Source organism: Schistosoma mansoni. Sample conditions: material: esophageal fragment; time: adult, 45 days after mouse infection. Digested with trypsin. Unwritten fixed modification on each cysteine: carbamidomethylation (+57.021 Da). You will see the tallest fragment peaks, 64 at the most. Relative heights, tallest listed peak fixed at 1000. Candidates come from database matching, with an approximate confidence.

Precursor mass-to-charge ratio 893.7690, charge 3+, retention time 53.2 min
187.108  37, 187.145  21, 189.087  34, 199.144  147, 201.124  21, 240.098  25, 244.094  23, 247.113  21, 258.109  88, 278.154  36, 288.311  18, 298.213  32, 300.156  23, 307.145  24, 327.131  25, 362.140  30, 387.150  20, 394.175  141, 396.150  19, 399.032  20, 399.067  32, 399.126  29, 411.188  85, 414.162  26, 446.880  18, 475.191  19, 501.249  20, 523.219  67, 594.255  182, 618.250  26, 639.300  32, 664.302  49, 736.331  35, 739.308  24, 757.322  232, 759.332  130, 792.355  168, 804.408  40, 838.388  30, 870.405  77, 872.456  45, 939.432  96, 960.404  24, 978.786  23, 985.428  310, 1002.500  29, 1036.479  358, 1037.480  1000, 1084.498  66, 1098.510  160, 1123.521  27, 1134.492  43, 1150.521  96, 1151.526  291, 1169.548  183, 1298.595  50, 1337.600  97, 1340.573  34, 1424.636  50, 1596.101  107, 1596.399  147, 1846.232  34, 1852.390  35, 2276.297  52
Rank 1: VVVM(+15.99)DKPSPPTDVEAIDIYAESCK
Reliability: 99%
Modified residues: oxidation on M4; Error: +1.2 ppm; Intensity explained: 35%; Residues the ladder does not order: M4-S8, P9-V13, C23-K24
Peak annotations:
187.108  37 = unassigned, 187.145  21 = unassigned, 189.087  34 = unassigned, 199.144  147 = b2, 201.124  21 = unassigned, 240.098  25 = unassigned, 244.094  23 = unassigned, 247.113  21 = unassigned, 258.109  88 = unassigned, 278.154  36 = unassigned, 288.311  18 = unassigned, 298.213  32 = b3, 300.156  23 = VEA internal, 307.145  24 = y2, 327.131  25 = unassigned, 362.140  30 = VM(+15.99)D internal, 387.150  20 = unassigned, 394.175  141 = y3, 396.150  19 = unassigned, 399.032  20 = unassigned, 399.067  32 = unassigned, 399.126  29 = unassigned, 411.188  85 = PPTD internal, 414.162  26 = unassigned, 446.880  18 = unassigned, 475.191  19 = unassigned, 501.249  20 = unassigned, 523.219  67 = y4, 594.255  182 = y5, 618.250  26 = unassigned, 639.300  32 = PPTDVE internal, 664.302  49 = unassigned, 736.331  35 = unassigned, 739.308  24 = y6-H2O, 757.322  232 = y6, 759.332  130 = unassigned, 792.355  168 = unassigned, 804.408  40 = unassigned, 838.388  30 = unassigned, 870.405  77 = y7, 872.456  45 = b8, 939.432  96 = y17-NH3^2+, 960.404  24 = unassigned, 978.786  23 = unassigned, 985.428  310 = y8, 1002.500  29 = unassigned, 1036.479  358 = unassigned, 1037.480  1000 = unassigned, 1084.498  66 = unassigned, 1098.510  160 = y9, 1123.521  27 = unassigned, 1134.492  43 = unassigned, 1150.521  96 = unassigned, 1151.526  291 = unassigned, 1169.548  183 = y10, 1298.595  50 = y11, 1337.600  97 = unassigned, 1340.573  34 = unassigned, 1424.636  50 = unassigned, 1596.101  107 = unassigned, 1596.399  147 = unassigned, 1846.232  34 = unassigned, 1852.390  35 = unassigned, 2276.297  52 = unassigned
Likely co-fragmented peptide: STSSSWNPFGAQEEMK (2+, m/z 893.39): b2 189.087, y2 278.154, y5 664.302, y7 792.355, y9 1036.479, y10 1150.521